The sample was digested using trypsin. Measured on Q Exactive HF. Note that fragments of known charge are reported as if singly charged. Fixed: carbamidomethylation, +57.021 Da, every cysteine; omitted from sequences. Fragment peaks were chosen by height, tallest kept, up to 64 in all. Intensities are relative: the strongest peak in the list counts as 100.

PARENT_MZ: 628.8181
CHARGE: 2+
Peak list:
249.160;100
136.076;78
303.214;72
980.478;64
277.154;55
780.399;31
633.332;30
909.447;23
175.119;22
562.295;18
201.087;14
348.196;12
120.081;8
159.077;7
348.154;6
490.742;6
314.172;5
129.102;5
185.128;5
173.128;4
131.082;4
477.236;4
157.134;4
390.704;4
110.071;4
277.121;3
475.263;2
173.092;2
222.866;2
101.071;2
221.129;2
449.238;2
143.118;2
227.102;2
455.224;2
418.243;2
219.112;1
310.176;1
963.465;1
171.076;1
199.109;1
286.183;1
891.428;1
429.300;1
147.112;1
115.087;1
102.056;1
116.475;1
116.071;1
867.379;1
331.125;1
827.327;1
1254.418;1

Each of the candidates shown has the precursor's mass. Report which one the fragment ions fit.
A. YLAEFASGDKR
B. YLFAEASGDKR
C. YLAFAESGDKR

It's A: YLAEFASGDKR. Ion types: b and y; matched: 15 for A, 9 for B and 11 for C.

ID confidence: 99%
Marked peaks:
* 102.06 = immonium E
* 120.08 = immonium F
* 131.08 = int AS-CO
* 136.08 = immonium Y
* 157.13 = int LA-CO
* 159.08 = int AS
* 173.09 = int AE-CO
* 175.12 = y_1
* 185.13 = int LA
* 201.09 = int AE
* 219.11 = int FA
* 249.16 = a_2
* 277.15 = b_2
* 303.21 = y_2
* 314.17 = int LAE
* 331.13 = int ASGD
* 348.15 = int AEF
* 348.20 = b_3
* 390.70 = y_7 2+
* 418.24 = y_3
* 449.24 = a_4
* 455.22 = y_8 2+
* 475.26 = y_4
* 477.24 = b_4
* 490.74 = y_9 2+
* 562.30 = y_5
* 633.33 = y_6
* 780.40 = y_7
* 891.43 = y_8-H2O
* 909.45 = y_8
* 980.48 = y_9